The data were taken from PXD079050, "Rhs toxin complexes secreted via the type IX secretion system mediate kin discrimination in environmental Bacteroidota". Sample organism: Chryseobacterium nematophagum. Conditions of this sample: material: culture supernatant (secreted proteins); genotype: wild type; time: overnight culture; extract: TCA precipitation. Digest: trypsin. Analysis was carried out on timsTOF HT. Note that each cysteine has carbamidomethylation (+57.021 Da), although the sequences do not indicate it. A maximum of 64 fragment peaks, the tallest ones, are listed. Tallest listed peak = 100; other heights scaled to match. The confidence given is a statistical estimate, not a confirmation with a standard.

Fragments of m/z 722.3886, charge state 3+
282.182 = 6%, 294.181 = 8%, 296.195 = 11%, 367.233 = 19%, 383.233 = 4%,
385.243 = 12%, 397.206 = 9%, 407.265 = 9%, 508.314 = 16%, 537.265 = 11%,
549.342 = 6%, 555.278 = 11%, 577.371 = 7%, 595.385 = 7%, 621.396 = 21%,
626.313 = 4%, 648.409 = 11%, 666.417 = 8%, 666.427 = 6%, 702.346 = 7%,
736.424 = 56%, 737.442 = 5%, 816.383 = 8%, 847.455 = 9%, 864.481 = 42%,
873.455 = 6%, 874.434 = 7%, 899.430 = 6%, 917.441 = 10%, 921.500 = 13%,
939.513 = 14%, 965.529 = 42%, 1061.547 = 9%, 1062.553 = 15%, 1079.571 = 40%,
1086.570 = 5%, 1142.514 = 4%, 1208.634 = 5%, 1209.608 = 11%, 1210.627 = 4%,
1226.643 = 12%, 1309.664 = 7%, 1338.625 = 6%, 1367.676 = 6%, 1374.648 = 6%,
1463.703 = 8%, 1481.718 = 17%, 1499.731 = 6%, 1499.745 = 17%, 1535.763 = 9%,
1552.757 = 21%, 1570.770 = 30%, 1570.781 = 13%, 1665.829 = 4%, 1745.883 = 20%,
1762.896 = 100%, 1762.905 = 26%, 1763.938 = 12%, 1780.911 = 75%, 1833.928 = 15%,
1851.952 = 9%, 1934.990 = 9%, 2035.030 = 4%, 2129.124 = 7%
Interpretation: LVTAPLAN[+0.9840]GTFNTQDLTLFK
Assignment confidence: good, 95%
Mods: deamidation on N8 | Calculated monoisotopic mass: 2164.1416 Da | Precursor mass error: +1.1 ppm | Intensity explained: 67% | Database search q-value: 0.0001 | Neutral mass: 2164.144 Da | Order not shown by the fragments: L1-T3, P5-L6, N8-T10, F19-K20
Fragment assignments: y16 = 1780.911, y6 = 736.424, y7 = 864.481, y8 = 965.529, y9 = 1079.571, y14 = 1570.770, y16-H2O = 1762.905, y5 = 621.396, y14-H2O = 1552.757, b4-H2O = 367.233, y13-H2O = 1481.718, y4 = 508.314, y17-H2O = 1833.928, y9-NH3 = 1062.553, b10 = 939.513, b10-H2O = 921.500, b4 = 385.243, y10 = 1226.643, internal PLAN[+0.9840]GT = 555.278, b7-H2O = 648.409, b3-H2O = 296.195, y10-NH3 = 1209.608, y17 = 1851.952, internal PLAN[+0.9840] = 397.206, y7-NH3 = 847.455, y18-H2O = 1934.990, y3 = 407.265, b7 = 666.417, y2 = 294.181, b6-H2O = 577.371, b6 = 595.385, y13 = 1499.731, y12-NH3 = 1367.676, internal APL = 282.182, y10-H2O = 1208.634, y19-NH3 = 2035.030